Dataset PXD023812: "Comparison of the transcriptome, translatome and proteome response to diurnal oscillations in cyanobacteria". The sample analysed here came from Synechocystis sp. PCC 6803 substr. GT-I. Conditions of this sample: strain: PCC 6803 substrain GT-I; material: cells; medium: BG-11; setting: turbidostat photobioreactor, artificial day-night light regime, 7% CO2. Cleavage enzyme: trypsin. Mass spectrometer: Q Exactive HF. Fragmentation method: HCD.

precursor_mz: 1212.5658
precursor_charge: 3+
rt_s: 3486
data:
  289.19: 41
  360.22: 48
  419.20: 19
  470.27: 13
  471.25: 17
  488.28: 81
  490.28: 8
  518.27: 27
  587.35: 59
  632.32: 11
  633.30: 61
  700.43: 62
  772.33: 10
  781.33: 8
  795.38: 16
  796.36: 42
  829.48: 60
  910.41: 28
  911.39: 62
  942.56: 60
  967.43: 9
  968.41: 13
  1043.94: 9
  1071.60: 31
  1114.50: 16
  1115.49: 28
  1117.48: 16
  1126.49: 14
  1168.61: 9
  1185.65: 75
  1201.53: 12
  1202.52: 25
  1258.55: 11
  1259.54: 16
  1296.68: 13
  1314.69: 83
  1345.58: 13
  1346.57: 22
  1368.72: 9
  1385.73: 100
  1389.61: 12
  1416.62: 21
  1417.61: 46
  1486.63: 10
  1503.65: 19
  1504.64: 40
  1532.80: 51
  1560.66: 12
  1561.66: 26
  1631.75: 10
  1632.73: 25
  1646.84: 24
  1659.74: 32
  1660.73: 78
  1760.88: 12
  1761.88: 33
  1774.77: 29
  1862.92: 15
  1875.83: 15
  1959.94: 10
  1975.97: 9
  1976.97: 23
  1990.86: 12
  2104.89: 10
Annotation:
- y3, 289.19
- y4, 360.22
- y5, 488.28
- y6, 587.35
- y7, 700.43
- y8, 829.48
- y9, 942.56
- y10, 1071.60
- y11, 1185.65
- y12, 1314.69
- y13, 1385.73
- y14, 1532.80
- y15, 1646.84
- y16, 1760.88
- y18, 1975.97
- b3, 419.20
- b4, 518.27
- b5, 633.30
- b6, 796.36
- b7, 911.39
- b8, 968.41
- b9, 1115.49
- b10, 1202.52
- b11, 1259.54
- b12, 1346.57
- b13, 1417.61
- b14, 1504.64
- b15, 1561.66
- b15^2+, 781.33
- b16, 1660.73
- b17, 1774.77
- b18, 1875.83
- y5-17, 471.25
- y11-17, 1168.61
- y12-18, 1296.68
- b14-18, 1486.63
- b15-18^2+, 772.33
- b20-17^2+, 1043.94
- b21-17^2+, 1117.48
- a4, 490.28
- a13, 1389.61
- a16, 1632.73
ID: FDRVN[+0.9840]YN[+0.9840]GFSGSASGVNTNNFAENELELVQAAAK, probability 0.95
PTMs: deamidation on N5 and deamidation on N7
Chemical formula: C157H235N43O57
Theoretical neutral mass: 3634.6812 Da
Precursor error: -1.5 ppm
Protein: Photosystem I reaction center subunit IV (psaE, P12975)
Position in protein: 41-74
Taxon: Synechocystis sp.
Neutral mass: 3634.676 Da
Residues whose order the peaks leave open: F1-R3, A32-K34